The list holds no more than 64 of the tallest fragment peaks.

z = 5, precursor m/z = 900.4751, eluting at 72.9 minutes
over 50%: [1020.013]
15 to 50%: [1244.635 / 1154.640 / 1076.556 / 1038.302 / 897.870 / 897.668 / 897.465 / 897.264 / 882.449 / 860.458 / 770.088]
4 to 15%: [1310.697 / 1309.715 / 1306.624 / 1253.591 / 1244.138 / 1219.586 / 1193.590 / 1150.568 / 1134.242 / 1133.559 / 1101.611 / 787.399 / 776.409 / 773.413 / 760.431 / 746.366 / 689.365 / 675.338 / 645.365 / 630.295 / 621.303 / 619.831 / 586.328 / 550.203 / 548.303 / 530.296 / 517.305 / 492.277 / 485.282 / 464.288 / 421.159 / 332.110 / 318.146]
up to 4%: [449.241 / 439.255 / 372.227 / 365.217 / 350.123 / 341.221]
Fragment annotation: b(3)-H2O (332.110); b(3) (350.123); b(4) (421.159); y(4) (517.305); b(5) (550.203); y(10)++ (619.831); y(5) (645.365); y(6) (773.413); y(7) (860.458); y(9) (1101.611); b(21)++ (1133.559)
Match: MSMAEVASHGKPLLSAEREQLRLELQQLNHQISQQTQLR, probability 90%
PTMs: none
Molecular formula: C190H321N61O61S2
Precursor mass error: +1.3 ppm
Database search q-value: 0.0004
Taxon: Mus musculus
Neutral mass: 4497.339 Da
Order not fixed by the main ion series: M1-M3, V6-L21, R22-N29, Q31-I32, T36-R39

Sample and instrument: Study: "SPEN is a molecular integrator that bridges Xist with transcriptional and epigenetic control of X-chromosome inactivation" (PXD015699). The sample was obtained from Mus musculus. Sample conditions: material: nuclear extract; extract: GFP-trap immunoprecipitate. Digested with trypsin. Instrument = Q Exactive HF-X; fragmentation = HCD.